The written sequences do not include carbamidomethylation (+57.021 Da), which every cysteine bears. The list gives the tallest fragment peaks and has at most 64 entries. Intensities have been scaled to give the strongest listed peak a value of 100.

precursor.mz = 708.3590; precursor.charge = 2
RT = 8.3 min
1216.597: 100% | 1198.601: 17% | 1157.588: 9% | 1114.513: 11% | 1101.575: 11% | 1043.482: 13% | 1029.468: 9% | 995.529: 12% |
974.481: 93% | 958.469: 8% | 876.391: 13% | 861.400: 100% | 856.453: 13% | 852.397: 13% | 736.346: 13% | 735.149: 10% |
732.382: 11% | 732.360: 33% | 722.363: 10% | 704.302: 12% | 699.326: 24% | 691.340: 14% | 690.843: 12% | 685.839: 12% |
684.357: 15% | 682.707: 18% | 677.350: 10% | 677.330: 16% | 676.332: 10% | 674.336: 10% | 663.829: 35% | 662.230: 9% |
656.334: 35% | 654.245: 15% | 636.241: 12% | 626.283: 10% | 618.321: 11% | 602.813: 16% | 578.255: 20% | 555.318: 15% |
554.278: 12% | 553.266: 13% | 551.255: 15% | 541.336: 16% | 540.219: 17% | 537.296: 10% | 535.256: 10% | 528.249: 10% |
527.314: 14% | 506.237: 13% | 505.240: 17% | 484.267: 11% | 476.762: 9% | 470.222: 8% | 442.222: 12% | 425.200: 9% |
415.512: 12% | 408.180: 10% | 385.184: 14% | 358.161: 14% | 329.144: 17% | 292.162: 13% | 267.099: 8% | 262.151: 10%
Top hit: AQELIENINESR
Chance of being right: 0.99
Mods: none; Theoretical neutral mass: 1414.7052 Da; Share of listed intensity explained: 45%; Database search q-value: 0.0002; From protein: Synaptonemal complex central element protein 2 (Syce2, Q505B8); Location: 66-77; Protein's organism: Mus musculus; Observed mass: 1414.703 Da; Stretches of unproven order: A1-Q2, N9-E10, S11-R12
Marked peaks: 262.151 = y2 | 505.240 = y4 | 618.321 = y5 | 732.360 = y6 | 861.400 = y7 | 974.481 = y8 | 1216.597 = y10 | 329.144 = b3 | 442.222 = b4 | 555.318 = b5 | 684.357 = b6 | 1198.601 = y10-H2O | 663.829 = y11-H2O++ | 425.200 = b4-NH3 | 537.296 = b5-H2O | 527.314 = a5

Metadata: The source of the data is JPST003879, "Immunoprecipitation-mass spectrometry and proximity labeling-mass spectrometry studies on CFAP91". Source organism: Mus musculus. Sample details: method: nanoLC-MS/MS, timsTOF Pro. The peptides come from proteins digested with trypsin.